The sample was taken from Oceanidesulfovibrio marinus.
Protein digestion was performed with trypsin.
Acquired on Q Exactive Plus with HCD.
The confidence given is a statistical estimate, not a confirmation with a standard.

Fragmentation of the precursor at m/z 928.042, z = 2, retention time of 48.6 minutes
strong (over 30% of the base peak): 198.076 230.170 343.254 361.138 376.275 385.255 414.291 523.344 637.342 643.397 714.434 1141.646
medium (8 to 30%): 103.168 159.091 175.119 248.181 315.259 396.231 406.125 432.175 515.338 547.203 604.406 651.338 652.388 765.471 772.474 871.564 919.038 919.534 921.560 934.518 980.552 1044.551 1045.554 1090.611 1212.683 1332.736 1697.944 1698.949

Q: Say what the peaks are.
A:
376.275	y(1) +K(+229.16)
523.344	y(2) +F
652.388	y(3) +E
765.471	y(4) +L
921.560	y(6) +GV
1141.646	y(8) +GY
1212.683	y(9) +A
343.254	b(1) +(+229.16)-L
414.291	b(2) +A
515.338	b(3) +T
643.397	b(4) +Q
714.434	b(5) +A
934.518	b(7) +GY
1090.611	b(9) +GV
1332.736	b(11) +LE
315.259	a(1)
919.038	precursor-H2O 2+
919.534	precursor-NH3 2+
230.170	cleaved tag

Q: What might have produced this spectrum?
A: {"(+229.16)-LATQAGYGVLEFK(+229.16)": 0.99}